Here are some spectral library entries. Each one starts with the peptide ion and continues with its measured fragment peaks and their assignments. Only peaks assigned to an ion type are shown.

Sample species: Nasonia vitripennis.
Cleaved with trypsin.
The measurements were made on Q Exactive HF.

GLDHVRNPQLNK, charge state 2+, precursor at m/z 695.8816
129.10 -- 100 "y1-H2O"
687.36 -- 77 "precursor-NH3^2+"
147.11 -- 57 "y1"
509.26 -- 54 "b9^2+"
261.16 -- 49 "y2"
553.31 -- 40 "y9^2+"
101.07 -- 35 "imm Q"
565.80 -- 31 "b10^2+"
130.09 -- 31 "y1-NH3"
582.32 -- 29 "y5-NH3"
622.82 -- 29 "b11^2+"
110.07 -- 27 "imm H"
374.24 -- 27 "y3"
1017.51 -- 26 "b9"
792.41 -- 26 "b7"
1130.60 -- 25 "b10"
678.37 -- 23 "b6"
599.35 -- 21 "y5"
1244.63 -- 18 "b11"
522.27 -- 18 "b5"
423.20 -- 15 "b4"
143.12 -- 12 "a2"
244.13 -- 10 "y2-NH3"
610.82 -- 10 "y10^2+"
544.80 -- 6 "y9-NH3^2+"
614.32 -- 6 "b11-NH3^2+"
395.20 -- 6 "a4"
968.56 -- 6 "y8"
494.27 -- 5 "a5"
Confidence in the match: 99%

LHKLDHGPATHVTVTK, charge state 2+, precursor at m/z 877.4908
251.15 -- 100 "b2"
1147.61 -- 86 "y11"
868.48 -- 84 "precursor-H2O^2+"
753.91 -- 67 "b14^2+"
752.42 -- 62 "y14^2+"
1010.57 -- 58 "y10"
448.28 -- 57 "y4"
607.36 -- 55 "b5"
129.10 -- 52 "y1-H2O"
1375.76 -- 51 "y13"
704.38 -- 49 "b13^2+"
745.42 -- 47 "b14-H2O^2+ M+1"
1306.71 -- 43 "b12"
744.91 -- 42 "b14-H2O^2+"
795.44 -- 40 "b15-H2O^2+"
744.42 -- 40 "b6"
801.44 -- 39 "b7"
1262.66 -- 36 "y12"
695.88 -- 31 "b13-NH3^2+"
147.11 -- 28 "y1"
248.16 -- 22 "y2"
953.55 -- 21 "y9"
1503.85 -- 19 "y14"
695.38 -- 19 "b13-H2O^2+"
804.44 -- 19 "b15^2+"
492.33 -- 18 "b4"
820.95 -- 18 "y15^2+"
547.35 -- 14 "y5"
347.23 -- 14 "y3"
1207.65 -- 14 "b11"
223.15 -- 13 "a2"
716.42 -- 13 "a6"
379.25 -- 10 "b3"
Confidence in the match: 99%

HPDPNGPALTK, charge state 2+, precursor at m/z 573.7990
110.07 -- 100 "imm H"
797.45 -- 79 "y8"
129.10 -- 69 "y1-H2O"
564.79 -- 61 "precursor-H2O^2+"
235.12 -- 55 "b2"
147.11 -- 43 "y1"
86.10 -- 41 "imm L/I"
248.16 -- 40 "y2"
332.13 -- 35 "b3-H2O"
505.27 -- 33 "y10^2+"
84.08 -- 28 "imm K-NH3"
1009.53 -- 28 "y10"
350.14 -- 14 "b3"
213.09 -- 13 "PD internal"
912.48 -- 12 "y9"
399.23 -- 12 "y8^2+"
786.35 -- 11 "b8"
895.45 -- 9 "y9-NH3"
361.24 -- 8 "y3"
185.09 -- 8 "PD-CO internal"
Confidence in the match: 99%

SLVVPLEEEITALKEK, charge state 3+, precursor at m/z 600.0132
173.13 -- 100 "a2"
700.39 -- 92 "y12^2+"
201.12 -- 89 "b2"
129.10 -- 32 "y1-H2O"
300.19 -- 25 "b3"
1189.63 -- 20 "y10"
749.93 -- 17 "y13^2+"
689.42 -- 16 "y6"
1060.58 -- 14 "y9"
147.11 -- 13 "y1"
598.27 -- 11 "PLEEE internal"
1302.71 -- 10 "y11"
1399.77 -- 10 "y12"
340.18 -- 9 "PLE internal"
130.09 -- 8 "y1-NH3"
517.33 -- 7 "y4"
404.25 -- 7 "y3"
931.56 -- 7 "y8"
651.87 -- 5 "y11^2+"
802.50 -- 4 "y7"
258.14 -- 3 "y2-H2O"
799.44 -- 3 "y14^2+"
996.51 -- 3 "b9"
711.36 -- 3 "PLEEEI internal"
276.16 -- 3 "y2"
691.87 -- 3 "y12-NH3^2+"
Confidence in the match: 99%

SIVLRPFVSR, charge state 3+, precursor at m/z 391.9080
487.30 -- 100 "y8^2+"
173.13 -- 82 "a2"
86.10 -- 19 "imm L/I"
437.77 -- 18 "y7^2+"
605.34 -- 13 "y5"
201.12 -- 11 "b2"
175.12 -- 8 "y1"
185.16 -- 6 "IV-CO internal"
369.26 -- 5 "VLR internal"
543.84 -- 4 "y9^2+"
478.29 -- 4 "y8-H2O^2+"
381.22 -- 4 "y6^2+"
213.16 -- 3 "IV internal"
744.41 -- 3 "y6-NH3"
245.12 -- 3 "y2-NH3"
120.08 -- 3 "imm F"
112.09 -- 3 "imm R-NH3"
158.09 -- 2 "y1-NH3"
857.50 -- 2 "y7-NH3"
303.17 -- 2 "y5^2+"
372.71 -- 1 "y6-NH3^2+"
Confidence in the match: 99%

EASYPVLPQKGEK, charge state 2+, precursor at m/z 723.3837
995.59 -- 100 "y9"
686.38 -- 66 "y6"
498.30 -- 39 "y9^2+"
136.08 -- 38 "imm Y"
270.11 -- 35 "b3-H2O"
129.10 -- 28 "y1-H2O"
288.12 -- 26 "b3"
799.47 -- 22 "y7"
197.13 -- 14 "PV internal"
579.83 -- 14 "y10^2+"
169.13 -- 14 "PV-CO internal"
201.09 -- 13 "b2"
223.11 -- 12 "SY-CO internal"
433.17 -- 11 "b4-H2O"
310.21 -- 10 "PVL internal"
714.39 -- 10 "precursor-H2O^2+"
147.11 -- 10 "y1"
354.21 -- 9 "PQK internal"
183.08 -- 8 "b2-H2O"
173.09 -- 8 "a2"
130.09 -- 6 "y1-NH3"
226.12 -- 6 "PQ internal"
1158.64 -- 6 "y10"
1246.68 -- 5 "y11 M+1"
714.88 -- 5 "precursor-NH3^2+"
251.10 -- 5 "SY internal"
102.06 -- 5 "a1"
461.27 -- 4 "y4"
101.07 -- 4 "imm Q"
1245.68 -- 4 "y11"
333.18 -- 4 "y3"
668.37 -- 4 "y6-H2O"
540.28 -- 4 "PQKGE internal"
663.42 -- 2 "PVLPQK internal"
977.58 -- 2 "y9-H2O"
258.14 -- 2 "y2-H2O"
658.86 -- 2 "y12^2+"
211.14 -- 2 "LP internal"
530.22 -- 1 "b5-H2O"
Confidence in the match: 99%